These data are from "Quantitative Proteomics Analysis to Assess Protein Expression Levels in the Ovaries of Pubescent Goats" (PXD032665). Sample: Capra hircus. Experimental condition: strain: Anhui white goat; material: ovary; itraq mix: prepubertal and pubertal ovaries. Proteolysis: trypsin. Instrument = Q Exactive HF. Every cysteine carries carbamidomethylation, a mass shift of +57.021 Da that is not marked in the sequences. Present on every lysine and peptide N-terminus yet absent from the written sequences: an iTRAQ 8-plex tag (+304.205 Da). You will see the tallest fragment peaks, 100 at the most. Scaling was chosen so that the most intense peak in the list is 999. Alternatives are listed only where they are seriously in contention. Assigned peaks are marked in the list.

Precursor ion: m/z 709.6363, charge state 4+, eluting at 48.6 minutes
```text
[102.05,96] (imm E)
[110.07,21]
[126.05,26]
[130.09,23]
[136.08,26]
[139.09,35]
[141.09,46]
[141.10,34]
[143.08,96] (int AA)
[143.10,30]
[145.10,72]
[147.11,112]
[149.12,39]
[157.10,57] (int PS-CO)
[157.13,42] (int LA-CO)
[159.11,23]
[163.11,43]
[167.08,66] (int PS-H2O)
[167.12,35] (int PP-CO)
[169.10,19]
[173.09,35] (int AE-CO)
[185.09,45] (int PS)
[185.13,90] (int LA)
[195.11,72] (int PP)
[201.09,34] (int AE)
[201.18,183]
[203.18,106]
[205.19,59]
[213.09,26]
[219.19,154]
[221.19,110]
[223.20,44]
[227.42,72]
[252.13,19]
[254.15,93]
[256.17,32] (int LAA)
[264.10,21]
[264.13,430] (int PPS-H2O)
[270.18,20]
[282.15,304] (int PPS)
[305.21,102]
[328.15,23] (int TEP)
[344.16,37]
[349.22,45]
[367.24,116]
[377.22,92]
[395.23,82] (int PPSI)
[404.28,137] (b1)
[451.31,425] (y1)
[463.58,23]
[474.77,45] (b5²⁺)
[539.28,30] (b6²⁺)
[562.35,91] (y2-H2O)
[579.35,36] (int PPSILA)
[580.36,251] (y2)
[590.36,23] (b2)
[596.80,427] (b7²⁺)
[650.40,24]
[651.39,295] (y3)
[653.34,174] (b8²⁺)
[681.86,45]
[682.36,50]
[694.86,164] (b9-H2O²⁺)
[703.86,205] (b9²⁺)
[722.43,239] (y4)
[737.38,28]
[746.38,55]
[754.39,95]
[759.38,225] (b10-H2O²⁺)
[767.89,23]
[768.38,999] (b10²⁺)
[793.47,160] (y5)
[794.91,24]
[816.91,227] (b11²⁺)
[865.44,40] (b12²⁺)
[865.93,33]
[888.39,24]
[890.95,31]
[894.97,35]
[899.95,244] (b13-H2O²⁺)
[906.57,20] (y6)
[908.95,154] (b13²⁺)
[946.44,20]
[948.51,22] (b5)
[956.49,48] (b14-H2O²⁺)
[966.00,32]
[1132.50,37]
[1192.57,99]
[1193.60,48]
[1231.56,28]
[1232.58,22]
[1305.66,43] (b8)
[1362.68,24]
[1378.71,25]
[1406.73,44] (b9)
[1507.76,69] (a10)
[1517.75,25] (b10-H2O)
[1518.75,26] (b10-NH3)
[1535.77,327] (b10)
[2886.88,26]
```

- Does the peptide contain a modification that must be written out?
  Nope.

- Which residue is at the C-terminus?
  That is lysine (K).

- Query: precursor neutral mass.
  Multiplying (m/z − 1.00728) by 4 gives a neutral mass of 2834.516 Da.

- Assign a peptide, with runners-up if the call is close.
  {"VWSRDEDITEPPSILAAAEK": "99%"}

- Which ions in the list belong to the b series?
  b1, b2, b5, b6, b7, b8, b9, b10, b11, b12 and b13.

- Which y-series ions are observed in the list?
  y1, y2, y3, y4, y5 and y6.